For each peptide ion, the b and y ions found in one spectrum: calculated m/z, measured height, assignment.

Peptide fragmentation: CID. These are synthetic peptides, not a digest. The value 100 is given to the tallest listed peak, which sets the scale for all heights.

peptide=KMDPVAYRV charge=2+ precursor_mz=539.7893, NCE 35
260.143: 5.1 "b2"; 274.187: 0.8 "y2"; 286.149: 0.5 "b5(2+)"; 304.182: 0.3 "y5(2+)"; 352.708: 2.5 "y6(2+)"
375.170: 52.0 "b3"; 403.199: 0.6 "b7(2+)"; 410.222: 5.8 "y7(2+)"; 437.251: 3.6 "y3"; 472.222: 5.2 "b4"
481.250: 12.3 "b8(2+)"; 508.288: 10.2 "y4"; 571.291: 1.3 "b5"; 642.328: 1.4 "b6"; 704.409: 100.0 "y6"
805.391: 0.5 "b7"; 819.436: 26.1 "y7"; 950.476: 26.6 "y8"; 961.492: 1.3 "b8"

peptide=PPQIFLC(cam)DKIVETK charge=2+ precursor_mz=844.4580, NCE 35
248.160: 7.2 "y2"; 323.171: 10.8 "b3"; 377.203: 7.2 "y3"; 436.255: 17.5 "b4"; 476.271: 18.5 "y4"
550.284: 1.4 "b9(2+)"; 553.300: 2.7 "y9(2+)"; 583.324: 21.6 "b5"; 589.356: 11.2 "y5"; 606.826: 11.1 "b10(2+)"
656.360: 11.3 "b11(2+)"; 683.376: 5.5 "y11(2+)"; 696.408: 35.3 "b6"; 717.451: 45.5 "y6"; 720.881: 7.8 "b12(2+)"
747.405: 30.2 "y12(2+)"; 771.405: 22.8 "b13(2+)"; 795.932: 100.0 "y13(2+)"; 832.477: 8.2 "y7"; 856.439: 12.7 "b7"
971.466: 59.0 "b8"; 992.508: 19.6 "y8"; 1099.560: 17.7 "b9"; 1105.592: 23.7 "y9"; 1212.645: 23.2 "b10"
1252.661: 35.1 "y10"; 1311.713: 33.6 "b11"; 1365.745: 14.3 "y11"; 1440.755: 29.2 "b12"; 1493.803: 6.4 "y12"
1541.803: 2.3 "b13"; 1590.856: 1.8 "y13"

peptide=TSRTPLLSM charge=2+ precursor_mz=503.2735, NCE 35
150.058: 7.6 "y1"; 189.087: 2.1 "b2"; 237.090: 55.8 "y2"; 272.148: 0.1 "b5(2+)"; 328.690: 0.3 "b6(2+)"
345.188: 2.1 "b3"; 350.174: 8.2 "y3"; 385.232: 8.2 "b7(2+)"; 409.234: 0.1 "y7(2+)"; 428.748: 53.8 "b8(2+)"
446.236: 6.6 "b4"; 463.258: 0.9 "y4"; 543.289: 0.4 "b5"; 560.311: 6.4 "y5"; 656.373: 20.8 "b6"
661.359: 2.0 "y6"; 769.457: 100.0 "b7"; 817.460: 2.4 "y7"; 856.489: 23.0 "b8"; 904.492: 0.2 "y8"

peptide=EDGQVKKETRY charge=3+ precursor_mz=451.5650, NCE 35
182.081: 3.5 "y1"; 220.119: 0.2 "y3(2+)"; 245.077: 11.1 "b2"; 284.640: 7.4 "y4(2+)"; 302.098: 1.9 "b3"
338.182: 4.7 "y2"; 348.687: 36.5 "y5(2+)"; 393.211: 4.8 "b7(2+)"; 412.735: 55.8 "y6(2+)"; 457.733: 1.4 "b8(2+)"
462.269: 42.1 "y7(2+)"; 526.298: 2.7 "y8(2+)"; 529.225: 2.2 "b5"; 554.809: 100.0 "y9(2+)"; 568.273: 39.7 "y4"
586.307: 39.1 "b10(2+)"; 612.323: 24.6 "y10(2+)"; 657.320: 2.7 "b6"; 696.367: 8.2 "y5"; 785.415: 1.5 "b7"
824.462: 0.2 "y6"; 923.531: 0.1 "y7"

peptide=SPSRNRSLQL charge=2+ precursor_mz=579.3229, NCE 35
185.092: 3.1 "b2"; 260.160: 9.1 "y2"; 272.124: 2.7 "b3"; 308.692: 0.3 "y5(2+)"; 349.688: 23.3 "b6(2+)"
365.714: 0.2 "y6(2+)"; 373.245: 0.9 "y3"; 393.204: 14.3 "b7(2+)"; 428.225: 11.7 "b4"; 443.764: 10.4 "y7(2+)"
449.746: 40.8 "b8(2+)"; 460.277: 3.6 "y4"; 487.281: 34.4 "y8(2+)"; 513.776: 100.0 "b9(2+)"; 535.807: 10.6 "y9(2+)"
542.268: 8.3 "b5"; 616.378: 8.9 "y5"; 698.369: 7.2 "b6"; 730.421: 27.7 "y6"; 785.401: 0.9 "b7"
886.522: 1.2 "y7"; 898.485: 4.9 "b8"; 973.554: 0.4 "y8"; 1026.544: 1.1 "b9"

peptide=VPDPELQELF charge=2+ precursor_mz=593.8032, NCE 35
166.086: 0.4 "y1"; 197.128: 0.5 "b2"; 279.170: 9.7 "y2"; 312.155: 2.8 "b3"; 408.213: 7.0 "y3"
409.208: 3.0 "b4"; 536.271: 22.0 "y4"; 538.251: 10.9 "b5"; 649.356: 6.1 "y5"; 651.335: 12.2 "b6"
778.398: 0.4 "y6"; 779.393: 16.6 "b7"; 875.451: 5.1 "y7"; 908.436: 52.7 "b8"; 990.478: 0.1 "y8"
1021.520: 100.0 "b9"; 1087.531: 0.2 "y9"

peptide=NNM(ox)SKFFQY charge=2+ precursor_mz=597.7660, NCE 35
182.081: 6.1 "y1"; 229.093: 5.3 "b2"; 296.131: 0.8 "b5(2+)"; 310.140: 12.0 "y2"; 369.666: 0.7 "b6(2+)"
376.129: 8.5 "b3"; 410.205: 0.2 "y6(2+)"; 443.200: 6.5 "b7(2+)"; 457.208: 6.5 "y3"; 463.161: 8.3 "b4"
483.723: 2.8 "y7(2+)"; 507.229: 100.0 "b8(2+)"; 540.745: 9.0 "y8(2+)"; 591.255: 0.9 "b5"; 604.277: 3.1 "y4"
732.372: 4.8 "y5"; 738.324: 10.9 "b6"; 819.404: 15.8 "y6"; 885.392: 32.3 "b7"; 966.439: 8.9 "y7"
1013.451: 13.9 "b8"; 1080.482: 0.1 "y8"